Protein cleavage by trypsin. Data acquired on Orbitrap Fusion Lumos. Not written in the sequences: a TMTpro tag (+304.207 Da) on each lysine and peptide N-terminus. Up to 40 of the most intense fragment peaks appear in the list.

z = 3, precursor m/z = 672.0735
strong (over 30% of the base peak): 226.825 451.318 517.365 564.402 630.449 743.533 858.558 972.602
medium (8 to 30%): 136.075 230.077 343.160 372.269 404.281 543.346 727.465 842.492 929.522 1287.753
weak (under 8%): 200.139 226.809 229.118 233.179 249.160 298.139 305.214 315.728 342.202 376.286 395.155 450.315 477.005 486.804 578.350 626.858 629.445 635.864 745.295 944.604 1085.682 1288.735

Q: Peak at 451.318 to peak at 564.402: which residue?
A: Delta = 113.084; match: leucine or isoleucine (L/I) (residue mass 113.084).

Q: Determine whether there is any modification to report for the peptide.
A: No, none to report.

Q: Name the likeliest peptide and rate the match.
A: VLLLDNLSDYIK 99%

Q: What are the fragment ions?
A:
- 451.318: y1+ +K
- 564.402: y2+ +I
- 727.465: y3+ +Y
- 842.492: y4+ +D
- 929.522: y5+ +S
- 404.281: b1+ +V
- 517.365: b2+ +L
- 630.449: b3+ +L
- 743.533: b4+ +L
- 858.558: b5+ +D
- 972.602: b6+ +N
- 1085.682: b7+ +L
- 1287.753: b9+ +SD
- 376.286: a1+
- 944.604: a6+
- 229.118: LD internal
- 230.077: DN internal
- 342.202: LLD internal
- 343.160: LDN internal
- 136.075: imm(Y)
- 305.214: whole tag